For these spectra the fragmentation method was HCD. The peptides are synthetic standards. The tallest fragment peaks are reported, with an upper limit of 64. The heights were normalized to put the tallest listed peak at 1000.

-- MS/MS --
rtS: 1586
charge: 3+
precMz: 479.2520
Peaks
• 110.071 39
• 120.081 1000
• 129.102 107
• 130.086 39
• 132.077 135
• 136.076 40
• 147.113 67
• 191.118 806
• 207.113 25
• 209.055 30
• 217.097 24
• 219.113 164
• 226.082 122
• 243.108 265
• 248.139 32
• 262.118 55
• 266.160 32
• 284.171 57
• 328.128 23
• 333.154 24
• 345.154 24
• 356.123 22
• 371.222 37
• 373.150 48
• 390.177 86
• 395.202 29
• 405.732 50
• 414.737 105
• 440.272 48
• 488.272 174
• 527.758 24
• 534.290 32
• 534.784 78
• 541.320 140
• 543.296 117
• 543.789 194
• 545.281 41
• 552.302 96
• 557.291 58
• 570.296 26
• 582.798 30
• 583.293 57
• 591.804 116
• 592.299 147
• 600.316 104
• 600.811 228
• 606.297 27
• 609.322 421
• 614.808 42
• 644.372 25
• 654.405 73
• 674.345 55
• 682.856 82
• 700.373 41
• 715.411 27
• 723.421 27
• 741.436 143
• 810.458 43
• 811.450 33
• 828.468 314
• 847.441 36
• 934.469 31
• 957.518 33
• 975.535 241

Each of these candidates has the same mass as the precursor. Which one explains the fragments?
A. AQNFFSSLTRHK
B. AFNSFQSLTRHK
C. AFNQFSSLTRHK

Option C.

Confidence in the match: 99%
Assignments:
ion	m/z
imm. F	120.081
a2	191.118
y10++	609.322
y7	828.468
int NQ	243.108
y8	975.535
y10-NH3++	600.811
y9-NH3++	543.789
y8++	488.272
b2	219.113
y6	741.436
y4	541.320
y9-H2O++	543.296
y1-H2O	129.102
y7++	414.737
y10-H2O++	600.316
y9++	552.302
int FNQ	390.177
y11++	682.856
y5	654.405
y1	147.113
y2	284.171
y11-NH3++	674.345
int FN	262.118
y7-H2O++	405.732
y3	440.272
y7-H2O	810.458
y1-NH3	130.086
imm. H	110.071
y6++	371.222
y8-H2O	957.518
y2-H2O	266.160
y6-H2O	723.421
b3	333.154